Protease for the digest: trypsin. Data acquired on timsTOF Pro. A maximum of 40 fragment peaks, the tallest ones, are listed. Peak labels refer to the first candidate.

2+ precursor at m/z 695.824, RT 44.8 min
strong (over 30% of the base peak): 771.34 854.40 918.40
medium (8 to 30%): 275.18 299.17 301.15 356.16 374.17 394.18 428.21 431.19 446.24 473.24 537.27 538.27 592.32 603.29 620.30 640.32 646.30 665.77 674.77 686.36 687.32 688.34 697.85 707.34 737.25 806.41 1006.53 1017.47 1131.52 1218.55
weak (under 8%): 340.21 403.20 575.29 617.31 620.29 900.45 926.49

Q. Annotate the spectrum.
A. y4+ (537.27), y6+ (771.34), y7+ (918.40), y8+ (1017.47), y9+ (1131.52), y10+ (1218.55), b4+ (374.17), b5+ (473.24), b6+ (620.30), b7+ (707.34), y7-CH4SO+ (854.40), b4-H2O+ (356.16), precursor-NH3++ (687.32), int. SNV (301.15)

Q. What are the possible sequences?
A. ATSNVFSM(ox)FDQK
Assignment confidence: high, 99%

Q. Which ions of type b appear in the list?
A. b4, b5, b6 and b7.

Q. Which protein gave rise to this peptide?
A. EF-hand domain-containing protein (EDS130_LOCUS22332, A0A814ZXR8, Adineta ricciae), residues 13 to 24; the same sequence is also encoded elsewhere (other genes: 7).